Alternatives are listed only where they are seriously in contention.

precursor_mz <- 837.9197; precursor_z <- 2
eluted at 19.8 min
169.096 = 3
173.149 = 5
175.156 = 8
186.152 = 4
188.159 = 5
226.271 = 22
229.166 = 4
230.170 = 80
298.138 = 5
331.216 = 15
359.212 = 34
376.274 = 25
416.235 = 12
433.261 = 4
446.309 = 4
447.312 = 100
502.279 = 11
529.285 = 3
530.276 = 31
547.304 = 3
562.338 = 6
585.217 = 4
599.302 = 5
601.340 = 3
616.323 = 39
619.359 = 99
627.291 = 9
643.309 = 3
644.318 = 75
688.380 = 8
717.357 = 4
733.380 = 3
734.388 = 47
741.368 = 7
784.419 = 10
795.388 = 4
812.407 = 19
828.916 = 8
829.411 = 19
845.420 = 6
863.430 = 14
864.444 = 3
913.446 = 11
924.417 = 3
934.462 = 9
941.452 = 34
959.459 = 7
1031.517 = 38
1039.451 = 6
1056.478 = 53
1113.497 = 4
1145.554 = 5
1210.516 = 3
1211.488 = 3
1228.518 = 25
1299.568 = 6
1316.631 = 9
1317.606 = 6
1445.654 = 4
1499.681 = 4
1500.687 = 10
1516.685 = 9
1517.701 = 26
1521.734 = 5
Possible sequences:
1) [TMT6plex]-EGNNPAEN[Deamidated]GDAK[TMT6plex], probability 99%
Mods: a TMT 6/10/11-plex tag on the N-terminus, deamidation on N8 and a TMT 6/10/11-plex tag on K12
Calculated mass: 1673.8262 Da
Matched intensity: 83%
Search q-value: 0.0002
Species: Homo sapiens
Order not fixed by the main ion series: none
Peak identities: int PA 169.096 | intact tag 230.170 | int PAE 298.138 | a1 331.216 | b1 359.212 | y1 376.274 | b2 416.235 | y2 447.312 | a3 502.279 | b3 530.276 | y3 562.338 | int PAEN[Deamidated]GD 585.217 | a4 616.323 | y4 619.359 | b4-NH3 627.291 | b4 644.318 | y5-NH3 717.357 | y5 734.388 | b5 741.368 | b6-NH3 795.388 | b6 812.407 | precursor-H2O²⁺ 828.916 | precursor-NH3²⁺ 829.411 | y6-H2O 845.420 | y6 863.430 | b7-NH3 924.417 | y7 934.462 | b7 941.452 | y8 1031.517 | b8-NH3 1039.451 | b8 1056.478 | b9 1113.497 | y9 1145.554 | b10-H2O 1210.516 | b10-NH3 1211.488 | b10 1228.518 | b11 1299.568 | y11 1316.631

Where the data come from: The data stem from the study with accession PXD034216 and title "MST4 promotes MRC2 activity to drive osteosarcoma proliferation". This one is from Homo sapiens. Conditions of this sample: strain: SaOS-2; material: osteosarcoma cells; tmt mix: MST4 overexpression and empty vector control, three replicates each. Protease for the digest: trypsin. Spectra were acquired by HCD fragmentation; the instrument was Orbitrap Fusion.